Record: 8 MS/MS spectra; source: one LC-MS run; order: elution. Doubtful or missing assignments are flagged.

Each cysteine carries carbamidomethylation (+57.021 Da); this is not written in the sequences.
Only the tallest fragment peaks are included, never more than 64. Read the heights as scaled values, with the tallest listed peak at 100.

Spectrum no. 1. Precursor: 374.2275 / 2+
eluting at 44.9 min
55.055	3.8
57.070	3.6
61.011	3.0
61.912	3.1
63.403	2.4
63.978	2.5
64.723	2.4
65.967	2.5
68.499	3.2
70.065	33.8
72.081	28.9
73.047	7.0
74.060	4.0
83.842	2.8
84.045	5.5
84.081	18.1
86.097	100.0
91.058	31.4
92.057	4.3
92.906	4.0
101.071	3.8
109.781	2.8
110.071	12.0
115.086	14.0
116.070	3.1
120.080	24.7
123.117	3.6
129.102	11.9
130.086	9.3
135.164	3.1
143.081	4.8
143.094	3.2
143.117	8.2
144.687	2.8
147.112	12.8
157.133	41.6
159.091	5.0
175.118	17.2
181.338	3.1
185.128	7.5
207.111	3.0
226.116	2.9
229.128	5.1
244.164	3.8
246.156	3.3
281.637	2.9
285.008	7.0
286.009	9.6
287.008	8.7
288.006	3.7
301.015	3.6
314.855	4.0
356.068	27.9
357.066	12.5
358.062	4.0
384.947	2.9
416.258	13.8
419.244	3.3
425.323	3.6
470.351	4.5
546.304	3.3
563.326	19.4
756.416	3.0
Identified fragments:
ion	m/z
y1	175.118
y2	246.156
y4	416.258
y5	563.326
b2	185.128
y2-NH3	229.128
y5-NH3	546.304
a2	157.133
immonium L/I	86.097
immonium F	120.080
Assignment: ALFGIAR
Conf.: doubtful
Alternatives: n/a

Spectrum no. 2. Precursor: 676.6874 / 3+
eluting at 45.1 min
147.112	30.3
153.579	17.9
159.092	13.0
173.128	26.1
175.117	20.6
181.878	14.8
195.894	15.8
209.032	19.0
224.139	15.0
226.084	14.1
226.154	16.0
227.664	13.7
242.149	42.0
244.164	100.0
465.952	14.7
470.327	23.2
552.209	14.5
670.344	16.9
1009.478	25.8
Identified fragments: none
Assignment: unidentified

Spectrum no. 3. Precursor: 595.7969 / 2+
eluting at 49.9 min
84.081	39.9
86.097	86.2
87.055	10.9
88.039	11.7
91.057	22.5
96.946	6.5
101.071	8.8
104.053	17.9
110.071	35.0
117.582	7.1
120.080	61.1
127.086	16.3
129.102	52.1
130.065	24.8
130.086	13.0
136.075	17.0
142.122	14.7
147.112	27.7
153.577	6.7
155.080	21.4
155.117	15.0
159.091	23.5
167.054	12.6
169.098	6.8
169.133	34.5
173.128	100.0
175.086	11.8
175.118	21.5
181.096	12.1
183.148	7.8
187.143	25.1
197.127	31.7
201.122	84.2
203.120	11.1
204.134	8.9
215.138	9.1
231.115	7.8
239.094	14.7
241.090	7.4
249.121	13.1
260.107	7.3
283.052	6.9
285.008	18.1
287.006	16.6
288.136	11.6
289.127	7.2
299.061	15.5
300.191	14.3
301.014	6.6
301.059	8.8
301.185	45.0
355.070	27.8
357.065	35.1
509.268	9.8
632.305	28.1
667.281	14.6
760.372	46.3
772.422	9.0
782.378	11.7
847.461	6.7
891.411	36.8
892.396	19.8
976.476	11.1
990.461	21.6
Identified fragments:
ion	m/z
y1	175.118
y7	760.372
y8	891.411
b2	201.122
b3	300.191
a2	173.128
int(MGA)	260.107
int(VMG)	288.136
immonium M	104.053
immonium W	159.091
Assignment: TVVMGAPSWSR
Conf.: leaning
Alternatives: n/a

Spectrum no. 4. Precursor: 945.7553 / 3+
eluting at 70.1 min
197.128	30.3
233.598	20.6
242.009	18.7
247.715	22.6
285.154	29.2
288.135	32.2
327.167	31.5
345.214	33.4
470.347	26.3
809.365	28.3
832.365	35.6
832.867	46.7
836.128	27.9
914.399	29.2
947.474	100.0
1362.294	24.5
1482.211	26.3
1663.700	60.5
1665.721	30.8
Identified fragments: none
Assignment: not identified

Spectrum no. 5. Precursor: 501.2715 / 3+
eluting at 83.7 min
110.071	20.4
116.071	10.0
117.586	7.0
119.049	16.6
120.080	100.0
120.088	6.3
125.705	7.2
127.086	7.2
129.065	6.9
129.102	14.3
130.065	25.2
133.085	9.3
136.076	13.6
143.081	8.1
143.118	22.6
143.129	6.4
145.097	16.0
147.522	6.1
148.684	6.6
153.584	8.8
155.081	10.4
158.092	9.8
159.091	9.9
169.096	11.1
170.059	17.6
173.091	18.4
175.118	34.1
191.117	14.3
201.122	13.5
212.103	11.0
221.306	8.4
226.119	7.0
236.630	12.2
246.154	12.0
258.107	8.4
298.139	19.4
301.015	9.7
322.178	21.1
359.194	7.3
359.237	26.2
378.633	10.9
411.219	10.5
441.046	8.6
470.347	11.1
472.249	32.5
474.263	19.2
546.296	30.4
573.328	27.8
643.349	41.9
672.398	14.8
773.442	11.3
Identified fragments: none
Assignment: no confident match

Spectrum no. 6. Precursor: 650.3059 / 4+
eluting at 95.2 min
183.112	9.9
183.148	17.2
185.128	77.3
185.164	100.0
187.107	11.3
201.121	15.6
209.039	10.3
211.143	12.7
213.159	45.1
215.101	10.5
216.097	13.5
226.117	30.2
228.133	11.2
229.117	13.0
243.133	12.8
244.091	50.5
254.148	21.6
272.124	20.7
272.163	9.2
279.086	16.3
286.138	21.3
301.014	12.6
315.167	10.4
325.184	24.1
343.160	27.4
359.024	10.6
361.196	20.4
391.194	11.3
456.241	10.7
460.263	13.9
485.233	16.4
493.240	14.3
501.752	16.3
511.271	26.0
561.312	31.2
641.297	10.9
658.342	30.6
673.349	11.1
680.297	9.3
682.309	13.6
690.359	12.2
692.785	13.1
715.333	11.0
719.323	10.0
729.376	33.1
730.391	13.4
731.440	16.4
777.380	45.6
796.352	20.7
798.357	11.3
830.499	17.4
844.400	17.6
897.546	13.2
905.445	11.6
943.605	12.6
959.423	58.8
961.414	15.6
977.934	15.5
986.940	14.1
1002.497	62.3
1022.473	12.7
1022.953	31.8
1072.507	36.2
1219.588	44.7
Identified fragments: none
Assignment: no reliable match

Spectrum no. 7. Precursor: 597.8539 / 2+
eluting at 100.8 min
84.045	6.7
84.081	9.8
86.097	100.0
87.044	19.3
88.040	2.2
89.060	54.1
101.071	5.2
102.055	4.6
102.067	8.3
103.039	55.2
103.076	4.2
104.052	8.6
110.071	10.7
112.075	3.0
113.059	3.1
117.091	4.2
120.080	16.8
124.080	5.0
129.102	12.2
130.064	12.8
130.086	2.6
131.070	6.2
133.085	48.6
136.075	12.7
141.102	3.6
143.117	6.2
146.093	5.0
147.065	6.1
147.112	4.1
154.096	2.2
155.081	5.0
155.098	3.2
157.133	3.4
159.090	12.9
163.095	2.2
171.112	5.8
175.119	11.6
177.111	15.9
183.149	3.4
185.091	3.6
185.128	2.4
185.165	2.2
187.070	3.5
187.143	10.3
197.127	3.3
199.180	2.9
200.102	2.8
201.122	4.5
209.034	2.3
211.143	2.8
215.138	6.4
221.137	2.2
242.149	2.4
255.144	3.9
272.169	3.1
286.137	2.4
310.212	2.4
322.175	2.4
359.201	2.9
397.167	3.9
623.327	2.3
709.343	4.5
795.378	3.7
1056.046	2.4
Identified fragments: none
Assignment: unknown

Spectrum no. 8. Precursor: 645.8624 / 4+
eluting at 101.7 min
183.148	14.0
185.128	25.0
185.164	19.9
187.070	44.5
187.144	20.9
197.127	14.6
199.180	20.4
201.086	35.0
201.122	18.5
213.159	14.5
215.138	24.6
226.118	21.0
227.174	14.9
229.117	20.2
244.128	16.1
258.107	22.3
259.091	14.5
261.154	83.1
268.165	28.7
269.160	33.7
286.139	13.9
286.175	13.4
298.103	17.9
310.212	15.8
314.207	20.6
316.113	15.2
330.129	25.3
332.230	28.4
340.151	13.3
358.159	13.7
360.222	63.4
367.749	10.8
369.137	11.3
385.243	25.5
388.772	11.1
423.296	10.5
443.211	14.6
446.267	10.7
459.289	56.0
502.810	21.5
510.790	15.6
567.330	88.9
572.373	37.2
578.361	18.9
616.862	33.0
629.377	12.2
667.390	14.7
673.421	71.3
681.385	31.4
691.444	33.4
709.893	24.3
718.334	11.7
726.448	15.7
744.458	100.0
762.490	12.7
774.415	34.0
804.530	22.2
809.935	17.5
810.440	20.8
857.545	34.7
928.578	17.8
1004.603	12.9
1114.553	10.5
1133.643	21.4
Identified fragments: none
Assignment: no reliable match

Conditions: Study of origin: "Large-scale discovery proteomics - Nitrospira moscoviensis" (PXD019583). The sample comes from Nitrospira moscoviensis. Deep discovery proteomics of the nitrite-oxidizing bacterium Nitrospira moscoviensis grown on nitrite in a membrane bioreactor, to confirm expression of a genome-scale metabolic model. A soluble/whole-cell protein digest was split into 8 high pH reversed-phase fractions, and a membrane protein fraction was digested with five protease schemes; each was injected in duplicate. Soluble proteins: bead/sonication lysis, TCA precipitation, urea, DTT/IAM, trypsin, high pH RP fractionation (8 fractions). Membranes: French press, ultracentrifugation, DDM solubilisation, LysC/trypsin/chymotrypsin digests, Oasis HLB. Nano-LC DDA on Q Exactive Plus, duplicate injections. The sample: run type: fraction series; strain: M-1; genome: NZ_CP011801.1; material: cells; medium: NOB mineral salts medium with nitrite; setting: membrane bioreactor, steady state; extract: soluble protein fraction, high pH reversed-phase fractionated; fraction: high pH fraction 6. The digesting enzyme was trypsin.